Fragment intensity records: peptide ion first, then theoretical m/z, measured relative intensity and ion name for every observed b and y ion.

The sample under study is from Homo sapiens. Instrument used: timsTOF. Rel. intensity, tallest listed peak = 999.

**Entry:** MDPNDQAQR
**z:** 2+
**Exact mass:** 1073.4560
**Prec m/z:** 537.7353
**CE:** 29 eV
M/Z	norm. int.	ion
303.178	999	y2
374.215	897	y3
502.273	965	y4
617.300	455	y5
731.343	985	y6
772.293	299	b7
828.396	639	y7
943.423	686	y8
$$$$

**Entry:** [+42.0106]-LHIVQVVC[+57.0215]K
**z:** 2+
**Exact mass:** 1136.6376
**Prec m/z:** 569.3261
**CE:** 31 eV
M/Z	norm. int.	ion
293.161	857	b2
307.143	398	y2
406.212	554	y3
406.245	97	b3
505.280	167	y4
505.313	117	b4
633.339	392	y5
633.372	392	b5
732.407	696	y6
732.440	189	b6
831.509	203	b7
845.491	999	y7
982.550	309	y8
991.539	147	b8
$$$$

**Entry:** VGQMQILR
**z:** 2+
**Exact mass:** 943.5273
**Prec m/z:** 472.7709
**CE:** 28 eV
M/Z	norm. int.	ion
285.156	463	b3
288.203	818	y2
401.287	778	y3
416.196	230	b4
529.346	999	y4
657.339	107	b6
660.386	530	y5
788.445	487	y6
845.466	987	y7
$$$$

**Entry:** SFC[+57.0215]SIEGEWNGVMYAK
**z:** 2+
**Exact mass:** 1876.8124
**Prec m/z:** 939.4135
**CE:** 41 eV
M/Z	norm. int.	ion
381.213	376	y3
395.138	675	b3
482.170	999	b4
512.254	760	y4
595.254	299	b5
611.322	495	y5
668.344	572	y6
724.297	359	b6
781.319	538	b7
782.387	897	y7
910.361	341	b8
968.466	333	y8
1096.440	444	b9
1154.530	495	y10
1283.573	384	y11
1366.573	452	b12
1396.657	444	y12
1483.689	359	y13
$$$$

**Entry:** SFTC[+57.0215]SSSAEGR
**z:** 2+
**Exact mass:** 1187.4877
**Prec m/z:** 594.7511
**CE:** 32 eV
M/Z	norm. int.	ion
232.140	119	y2
235.108	158	b2
336.155	67	b3
361.183	289	y3
432.220	136	y4
496.186	227	b4
519.252	487	y5
583.218	169	b5
606.284	340	y6
693.316	999	y7
853.347	595	y8
954.395	511	y9
957.362	103	b9
$$$$

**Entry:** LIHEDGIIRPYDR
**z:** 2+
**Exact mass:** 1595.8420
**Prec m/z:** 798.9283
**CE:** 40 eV
M/Z	norm. int.	ion
364.234	243	b3
453.209	360	y3
493.277	150	b4
550.262	250	y4
608.304	999	b5
665.325	443	b6
778.409	433	b7
989.553	137	y8
1047.595	323	b9
1422.738	230	b12
$$$$